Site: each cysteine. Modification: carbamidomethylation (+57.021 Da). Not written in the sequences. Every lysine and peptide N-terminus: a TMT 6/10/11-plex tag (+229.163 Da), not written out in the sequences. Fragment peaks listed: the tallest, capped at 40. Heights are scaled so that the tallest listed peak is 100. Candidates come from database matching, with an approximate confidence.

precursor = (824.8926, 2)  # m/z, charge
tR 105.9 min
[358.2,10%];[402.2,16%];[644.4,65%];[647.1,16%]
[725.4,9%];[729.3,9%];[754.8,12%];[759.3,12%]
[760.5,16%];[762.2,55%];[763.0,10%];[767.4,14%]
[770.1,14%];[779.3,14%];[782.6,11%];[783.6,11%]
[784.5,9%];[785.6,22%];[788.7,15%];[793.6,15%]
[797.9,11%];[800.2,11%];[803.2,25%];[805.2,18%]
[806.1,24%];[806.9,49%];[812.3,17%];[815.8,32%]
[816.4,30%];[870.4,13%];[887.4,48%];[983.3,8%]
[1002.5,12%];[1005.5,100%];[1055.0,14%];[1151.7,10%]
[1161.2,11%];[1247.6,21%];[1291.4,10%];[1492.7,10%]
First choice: QCEDQDLENLR
ID confidence: near certain, 99%
Also possible: -
Mods: only the fixed ones; Chemical formula: C63[13C]4H110N19[15N]O26S; Theoretical neutral mass: 1647.7725 Da; Precursor mass error: -1.1 ppm; Bonds covered: 6 of 10; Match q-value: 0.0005; Observed mass: 1647.771 Da; Order not fixed by the main ion series: C2-E3, L7-E8, N9-R11
Peak assignments: 402.2: y(3)+, 644.4: y(5)+, 759.3: y(6)+, 887.4: y(7)+, 1002.5: y(8)+, 1291.4: y(10)+, 358.2: b(1)+, 762.2: b(4)+, 1005.5: b(6)+, 1247.6: b(8)+, 870.4: y(7)-NH3+, 815.8: precursor-H2O++

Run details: The sample was prepared from Rattus norvegicus. Recorded for this sample: strain: Han Wistar (RjHan:WI); time: 12 weeks on diet; diet: CDAA and CSAA animals mixed in one TMT plex. Enzyme: trypsin. Instrument: Orbitrap Fusion Lumos, CID. MS2 resolution: low (0.5 m/z tolerance).